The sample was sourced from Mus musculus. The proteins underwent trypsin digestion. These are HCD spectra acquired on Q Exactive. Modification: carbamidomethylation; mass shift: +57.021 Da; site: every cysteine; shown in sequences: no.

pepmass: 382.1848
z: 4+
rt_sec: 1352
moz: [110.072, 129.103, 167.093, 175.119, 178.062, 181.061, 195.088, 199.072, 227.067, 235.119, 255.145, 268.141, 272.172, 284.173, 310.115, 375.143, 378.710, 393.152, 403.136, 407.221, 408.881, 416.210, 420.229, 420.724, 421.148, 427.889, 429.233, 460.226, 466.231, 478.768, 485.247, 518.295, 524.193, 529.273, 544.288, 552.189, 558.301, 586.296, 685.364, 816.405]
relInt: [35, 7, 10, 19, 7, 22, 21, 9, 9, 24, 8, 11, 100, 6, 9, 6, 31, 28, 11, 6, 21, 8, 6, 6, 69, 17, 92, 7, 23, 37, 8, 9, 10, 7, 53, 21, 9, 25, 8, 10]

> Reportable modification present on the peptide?
No, none.

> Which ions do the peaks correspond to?
175.119 y1, 272.172 y2, 529.273 y4, 378.710 y6++, 429.233 y7++, 478.768 y8++, 544.288 y9++, 408.881 y10+++, 427.889 y11+++, 466.231 y12+++, 255.145 y2-NH3, 420.229 y7-H2O++, 420.724 y7-NH3++, 227.067 b2-H2O, 421.148 b4-H2O, 552.189 b5-H2O, 167.093 internal-GH-CO, 195.088 internal-GH, 310.115 internal-DGH, 485.247 internal-ARQE, 110.072 immonium H

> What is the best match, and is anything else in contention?
#1 EDGHMVTARQEPR - 99%

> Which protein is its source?
Mitochondrial amidoxime reducing component 2 (Mtarc2, Q922Q1), residues 98 to 110.